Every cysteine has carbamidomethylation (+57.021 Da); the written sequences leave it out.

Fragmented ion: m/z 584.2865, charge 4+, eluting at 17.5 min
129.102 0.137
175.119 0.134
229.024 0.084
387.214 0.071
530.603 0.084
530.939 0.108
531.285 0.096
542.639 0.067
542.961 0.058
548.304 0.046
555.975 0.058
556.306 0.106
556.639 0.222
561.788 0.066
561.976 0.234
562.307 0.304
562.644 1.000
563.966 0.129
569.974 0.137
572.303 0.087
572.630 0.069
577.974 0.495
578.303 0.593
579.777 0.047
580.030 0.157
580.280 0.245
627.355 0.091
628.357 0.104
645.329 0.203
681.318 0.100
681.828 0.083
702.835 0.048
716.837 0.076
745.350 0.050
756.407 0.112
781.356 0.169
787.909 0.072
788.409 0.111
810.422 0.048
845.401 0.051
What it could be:
1) KDRSEEERTTEAEKNERVQ (high, 90%)
Modifications: none; Calculated mass: 2333.1207 Da; Error: -1.6 ppm; Bond coverage: 6 of 18; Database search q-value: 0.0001; Organism: Homo sapiens; Precursor neutral mass: 2333.117 Da; Residues whose order the peaks leave open: K1-E6, E7-E11, E16-Q19
Labelled peaks:
m/z 387.214: y6++
m/z 530.603: y13+++
m/z 530.939: y13+++ M+1
m/z 531.285: y4
m/z 579.777: prec-H2O++++
m/z 580.030: prec-NH3++++
m/z 580.280: prec-NH3++++ M+1
m/z 645.329: y5
m/z 681.318: b11++
m/z 716.837: b12++
m/z 745.350: b6
m/z 756.407: y6-NH3
m/z 781.356: b13++
m/z 845.401: b14++

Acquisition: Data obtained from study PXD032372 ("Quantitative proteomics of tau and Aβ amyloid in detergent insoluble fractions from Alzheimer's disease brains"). The sample analysed here came from Homo sapiens. Sample conditions: material: frontal cortex; clinical group: Alzheimer's disease. For digestion, Lys-N was used. The fragmentation method was HCD, and the measurements were made on Orbitrap Eclipse.